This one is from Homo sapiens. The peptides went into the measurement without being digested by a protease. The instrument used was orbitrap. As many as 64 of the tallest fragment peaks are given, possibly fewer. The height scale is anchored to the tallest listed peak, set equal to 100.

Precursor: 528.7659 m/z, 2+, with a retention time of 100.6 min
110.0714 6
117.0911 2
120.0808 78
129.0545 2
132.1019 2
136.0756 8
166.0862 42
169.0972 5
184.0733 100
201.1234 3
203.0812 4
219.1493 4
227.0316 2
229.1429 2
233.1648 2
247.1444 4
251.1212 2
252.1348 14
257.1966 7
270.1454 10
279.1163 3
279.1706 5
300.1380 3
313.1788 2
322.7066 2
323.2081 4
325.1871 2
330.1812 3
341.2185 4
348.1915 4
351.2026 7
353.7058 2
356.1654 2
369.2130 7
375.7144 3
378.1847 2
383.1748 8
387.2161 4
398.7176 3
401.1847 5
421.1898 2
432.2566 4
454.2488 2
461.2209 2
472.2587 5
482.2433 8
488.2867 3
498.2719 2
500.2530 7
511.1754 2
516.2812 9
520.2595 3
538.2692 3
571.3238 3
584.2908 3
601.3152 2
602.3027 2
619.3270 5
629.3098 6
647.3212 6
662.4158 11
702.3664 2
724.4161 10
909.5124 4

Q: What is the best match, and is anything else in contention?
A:
- MPATVFMLF (confidence 99%)

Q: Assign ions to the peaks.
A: immonium F (120.0808), y1 (166.0862), internal PAT-H2O (252.1348), internal PAT (270.1454), y2 (279.1706), b3 (300.1380), internal TVF-H2O (330.1812), internal TVF (348.1915), internal PATV (369.2130), internal VFM (378.1847), b4-H2O (383.1748), b4 (401.1847), a5 (472.2587), b5-H2O (482.2433), b5 (500.2530), internal PATVF (516.2812), a6 (619.3270), b6-H2O (629.3098), b6 (647.3212)

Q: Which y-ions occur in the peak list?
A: y1 and y2.

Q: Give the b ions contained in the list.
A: b3, b4, b5 and b6.

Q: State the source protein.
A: Transmembrane protein 33 (TMEM33, P57088), residues 168 to 176.